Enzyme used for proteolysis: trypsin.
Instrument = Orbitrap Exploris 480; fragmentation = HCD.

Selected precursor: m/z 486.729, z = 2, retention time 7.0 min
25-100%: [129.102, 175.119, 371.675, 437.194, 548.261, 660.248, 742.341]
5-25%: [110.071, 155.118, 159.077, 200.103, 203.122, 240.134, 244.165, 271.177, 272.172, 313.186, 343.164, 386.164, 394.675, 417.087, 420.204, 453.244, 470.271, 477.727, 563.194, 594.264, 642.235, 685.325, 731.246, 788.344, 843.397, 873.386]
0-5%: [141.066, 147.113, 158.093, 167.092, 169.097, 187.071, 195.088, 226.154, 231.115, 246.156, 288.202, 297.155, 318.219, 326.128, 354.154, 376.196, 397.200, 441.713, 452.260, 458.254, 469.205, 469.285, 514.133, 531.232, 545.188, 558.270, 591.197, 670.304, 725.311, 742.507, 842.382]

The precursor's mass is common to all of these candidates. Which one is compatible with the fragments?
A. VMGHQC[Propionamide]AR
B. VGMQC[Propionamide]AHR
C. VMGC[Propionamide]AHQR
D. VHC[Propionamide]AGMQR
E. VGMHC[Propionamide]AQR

A, that is, VMGHQC[Propionamide]AR. How many b and y ions match? 11 for A, 5 for B, 8 for C, 3 for D and 6 for E.

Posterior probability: 0.90
Matched peaks:
mz,ion
110.071,H immonium
158.093,y1-NH3
175.119,y1
203.122,a2
231.115,b2
246.156,y2
326.128,MGH internal
343.164,y5++
371.675,y6++
420.204,y3
437.194,y7++
477.727,precursor-H2O++
531.232,y4-NH3
548.261,y4
685.325,y5
725.311,y6-NH3
742.341,y6
873.386,y7